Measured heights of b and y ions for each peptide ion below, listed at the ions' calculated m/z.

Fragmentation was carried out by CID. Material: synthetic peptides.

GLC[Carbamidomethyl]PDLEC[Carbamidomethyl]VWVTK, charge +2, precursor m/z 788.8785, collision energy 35
248.160:2 (y2)
331.143:16 (b3)
347.229:4 (y3)
428.196:1 (b4)
461.229:1 (y7^2)
533.308:11 (y4)
543.223:1 (b5)
575.284:1 (y9^2)
623.810:12 (y10^2)
632.377:2 (y5)
656.307:5 (b6)
703.826:100 (y11^2)
760.368:1 (y12^2)
792.407:1 (y6)
921.450:11 (y7)
945.380:1 (b8)
1034.534:4 (y8)
1044.449:8 (b9)
1149.561:1 (y9)
1230.528:5 (b10)
1246.614:73 (y10)
1329.597:6 (b11)
1406.644:1 (y11)
1430.644:2 (b12)

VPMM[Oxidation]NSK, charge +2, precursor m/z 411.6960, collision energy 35
147.113:3 (y1)
197.128:3 (b2)
234.145:1 (y2)
313.635:4 (y5^2)
328.169:3 (b3)
348.188:2 (y3)
362.162:100 (y6^2)
475.204:2 (b4)
495.223:7 (y4)
589.247:2 (b5)
626.264:11 (y5)
676.279:2 (b6)
723.316:10 (y6)

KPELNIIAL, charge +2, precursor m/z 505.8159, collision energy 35
203.139:41 (y2)
226.155:1 (b2)
234.644:1 (b4^2)
316.223:6 (y3)
348.208:4 (b6^2)
355.198:1 (b3)
404.750:38 (b7^2)
429.307:1 (y4)
440.269:100 (b8^2)
468.282:5 (b4)
543.350:1 (y5)
582.325:3 (b5)
656.434:1 (y6)
695.409:31 (b6)
785.477:1 (y7)
808.493:97 (b7)
879.530:47 (b8)
882.529:1 (y8)

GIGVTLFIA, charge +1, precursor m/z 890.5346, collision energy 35
327.203:1 (b4)
350.207:1 (y3)
428.250:2 (b5)
463.292:1 (y4)
541.334:13 (b6)
564.339:4 (y5)
663.408:1 (y6)
688.403:57 (b7)
720.429:2 (y7)
801.487:100 (b8)
833.513:1 (y8)

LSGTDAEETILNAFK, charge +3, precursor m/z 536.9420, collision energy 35
183.113:4 (y3^2)
201.123:3 (b2)
240.134:1 (y4^2)
258.145:1 (b3)
294.181:16 (y2)
296.676:3 (y5^2)
353.218:8 (y6^2)
359.193:1 (b4)
365.218:5 (y3)
403.742:10 (y7^2)
468.263:8 (y8^2)
474.219:3 (b5)
479.261:29 (y4)
532.785:1 (y9^2)
545.257:1 (b6)
568.303:3 (y10^2)
592.345:100 (y5)
625.817:1 (y11^2)
674.299:3 (b7)
676.341:1 (y12^2)
704.851:2 (y13^2)
705.429:18 (y6)
748.367:2 (y14^2)
803.342:3 (b8)
806.477:9 (y7)
904.389:9 (b9)
935.520:3 (y8)
1017.474:3 (b10)
1064.562:1 (y9)
1130.558:1 (b11)
1244.600:1 (b12)
1315.638:1 (b13)

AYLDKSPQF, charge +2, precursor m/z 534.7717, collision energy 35
166.086:7 (y1)
235.108:52 (b2)
294.145:1 (y2)
296.160:1 (b5^2)
348.192:20 (b3)
361.179:1 (y6^2)
388.203:1 (b7^2)
391.198:17 (y3)
417.721:22 (y7^2)
452.232:44 (b8^2)
463.219:10 (b4)
478.230:12 (y4)
499.253:9 (y8^2)
591.314:8 (b5)
606.325:12 (y5)
678.346:14 (b6)
721.352:67 (y6)
775.398:5 (b7)
834.436:100 (y7)
903.457:26 (b8)
997.499:1 (y8)

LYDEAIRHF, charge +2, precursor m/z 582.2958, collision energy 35
166.086:2 (y1)
277.155:16 (b2)
303.145:21 (y2)
322.187:2 (y5^2)
386.709:11 (y6^2)
392.182:23 (b3)
431.227:3 (b7^2)
444.222:42 (y7^2)
459.246:62 (y3)
499.756:100 (b8^2)
521.224:11 (b4)
525.754:59 (y8^2)
572.330:55 (y4)
592.261:7 (b5)
643.367:49 (y5)
705.345:5 (b6)
772.410:39 (y6)
861.446:44 (b7)
887.437:99 (y7)
998.505:13 (b8)
1050.500:6 (y8)

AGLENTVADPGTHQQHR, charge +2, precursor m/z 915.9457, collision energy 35
312.178:1 (y2)
371.193:1 (b4)
440.236:1 (y3)
485.235:1 (b5)
538.255:1 (y9^2)
568.295:2 (y4)
586.283:1 (b6)
623.308:1 (y11^2)
632.302:1 (b13^2)
673.832:1 (y12^2)
685.352:3 (b7)
705.354:2 (y5)
730.853:3 (y13^2)
756.389:2 (b8)
760.360:1 (b15^2)
795.374:1 (y14^2)
806.402:1 (y6)
828.890:1 (b16^2)
863.423:1 (y7)
871.416:33 (b9)
880.427:1 (y16^2)
960.476:100 (y8)
968.468:1 (b10)
1025.490:1 (b11)
1075.503:5 (y9)
1126.537:1 (b12)
1146.540:6 (y10)
1245.608:2 (y11)
1263.596:1 (b13)
1346.656:1 (y12)
1391.655:1 (b14)
1460.699:1 (y13)
1519.714:1 (b15)
1656.772:1 (b16)

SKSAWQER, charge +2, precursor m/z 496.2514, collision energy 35
175.119:12 (y1)
216.134:19 (b2)
303.166:5 (b3)
304.162:5 (y2)
309.653:1 (y4^2)
344.674:3 (b6^2)
345.172:3 (y5^2)
374.203:12 (b4)
388.688:5 (y6^2)
409.196:9 (b7^2)
432.220:15 (y3)
452.735:15 (y7^2)
560.283:3 (b5)
618.299:25 (y4)
688.341:4 (b6)
689.337:28 (y5)
776.369:100 (y6)
817.384:10 (b7)
904.464:1 (y7)

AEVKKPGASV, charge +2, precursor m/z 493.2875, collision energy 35
201.087:17 (b2)
205.118:3 (y2)
276.155:1 (y3)
279.666:1 (y6^2)
300.155:4 (b3)
327.203:1 (b6^2)
333.177:1 (y4)
343.713:8 (y7^2)
355.713:1 (b7^2)
391.232:1 (b8^2)
393.248:100 (y8^2)
428.250:1 (b4)
430.230:17 (y5)
434.748:3 (b9^2)
457.769:4 (y9^2)
556.345:3 (b5)
558.325:26 (y6)
653.398:1 (b6)
686.420:28 (y7)
710.420:1 (b7)
781.457:3 (b8)
785.488:17 (y8)
868.489:1 (b9)
914.531:1 (y9)

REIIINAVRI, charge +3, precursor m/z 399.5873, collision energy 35
132.102:9 (y1)
144.605:1 (y2^2)
194.139:1 (y3^2)
200.121:2 (b3^2)
229.658:5 (y4^2)
256.663:5 (b4^2)
286.679:62 (y5^2)
288.203:19 (y2)
313.205:42 (b5^2)
343.221:64 (y6^2)
370.227:29 (b6^2)
387.271:58 (y3)
399.235:3 (b3)
405.745:14 (b7^2)
455.279:6 (b8^2)
456.305:2 (y8^2)
458.309:34 (y4)
512.319:100 (b4)
520.827:11 (y9^2)
533.330:44 (b9^2)
572.352:63 (y5)
625.403:32 (b5)
685.436:24 (y6)
739.446:8 (b6)
810.483:1 (b7)

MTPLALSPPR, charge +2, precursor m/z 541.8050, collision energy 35
175.119:1 (y1)
233.095:4 (b2)
272.172:1 (y2)
285.174:1 (y5^2)
330.148:1 (b3)
369.224:26 (y3)
425.761:100 (y8^2)
443.232:2 (b4)
456.257:19 (y4)
476.285:1 (y9^2)
514.269:9 (b5)
569.341:10 (y5)
627.353:10 (b6)
640.378:6 (y6)
714.385:19 (b7)
753.462:1 (y7)
811.438:1 (b8)
850.515:13 (y8)
908.491:1 (b9)
951.562:1 (y9)

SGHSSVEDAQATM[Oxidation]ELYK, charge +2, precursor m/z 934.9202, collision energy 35
282.120:5 (b3)
310.176:7 (y2)
369.152:10 (b4)
400.164:1 (b8^2)
423.260:8 (y3)
456.184:7 (b5)
500.244:1 (y8^2)
535.231:1 (b11^2)
535.763:1 (y9^2)
552.303:9 (y4)
555.252:20 (b6)
593.276:1 (y10^2)
657.798:2 (y11^2)
659.272:1 (b13^2)
684.295:26 (b7)
699.338:13 (y5)
707.332:1 (y12^2)
723.794:3 (b14^2)
780.336:6 (b15^2)
794.364:2 (y14^2)
799.322:37 (b8)
800.386:37 (y6)
861.867:11 (b16^2)
862.893:100 (y15^2)
870.359:34 (b9)
871.423:73 (y7)
891.404:12 (y16^2)
998.417:35 (b10)
999.482:35 (y8)
1069.454:24 (b11)
1070.519:65 (y9)
1170.502:11 (b12)
1185.546:43 (y10)
1314.588:71 (y11)
1317.538:8 (b13)
1413.657:18 (y12)
1446.580:9 (b14)
1500.689:26 (y13)
1559.664:16 (b15)
1587.721:30 (y14)
1722.728:6 (b16)
1724.780:1 (y15)

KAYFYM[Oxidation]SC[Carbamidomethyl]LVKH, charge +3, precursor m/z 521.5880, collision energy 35
156.077:9 (y1)
182.105:1 (b3^2)
192.124:1 (y3^2)
200.139:1 (b2)
248.666:1 (y4^2)
284.172:4 (y2)
328.681:2 (y5^2)
337.171:1 (b5^2)
363.203:2 (b3)
372.197:4 (y6^2)
383.240:5 (y3)
410.689:3 (b6^2)
445.715:6 (y7^2)
454.205:3 (b7^2)
496.324:8 (y4)
510.271:23 (b4)
527.246:4 (y8^2)
534.220:1 (b8^2)
590.762:2 (b9^2)
600.781:12 (y9^2)
640.296:1 (b10^2)
656.355:9 (y5)
673.334:13 (b5)
682.312:50 (y10^2)
704.344:3 (b11^2)
717.831:100 (y11^2)
743.387:13 (y6)
820.370:3 (b6)
890.422:2 (y7)
907.402:1 (b7)
1053.486:1 (y8)
1067.432:1 (b8)
1180.517:2 (b9)
1200.554:1 (y9)
1279.585:5 (b10)